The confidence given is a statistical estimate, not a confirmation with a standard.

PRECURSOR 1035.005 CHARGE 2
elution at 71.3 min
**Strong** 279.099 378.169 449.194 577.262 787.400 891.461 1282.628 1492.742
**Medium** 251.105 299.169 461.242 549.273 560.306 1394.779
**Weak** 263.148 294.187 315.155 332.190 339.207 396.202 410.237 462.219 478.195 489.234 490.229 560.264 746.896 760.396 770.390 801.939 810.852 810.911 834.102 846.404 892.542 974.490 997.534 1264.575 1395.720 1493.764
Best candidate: DYVAQPLPLT[+79.9663]PAYVEQGK
Reliability: almost certain, 99%
Mods: phosphorylation on T10 | Calculated mass: 2067.9918 Da | Explained intensity: 76%
Fragment matches: [(332.190, "y3"), (461.242, "y4"), (560.306, "y5"), (891.461, "y8"), (1282.628, "y11"), (1492.742, "y13"), (810.911, "y14++"), (279.099, "b2"), (378.169, "b3"), (577.262, "b5"), (787.400, "b7"), (997.534, "b9"), (974.490, "y9-H3PO4"), (1264.575, "y11-H2O"), (1394.779, "y13-H3PO4"), (251.105, "a2"), (549.273, "a5")]

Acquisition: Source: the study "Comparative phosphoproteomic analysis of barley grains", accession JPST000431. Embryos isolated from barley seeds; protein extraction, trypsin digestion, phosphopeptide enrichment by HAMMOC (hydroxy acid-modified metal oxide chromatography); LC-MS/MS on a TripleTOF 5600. Recorded for this sample: organism: Hordeum vulgare; material: seed embryo; extract: phosphopeptide enrichment (HAMMOC). Digest: trypsin. The instrument was TripleTOF 5600.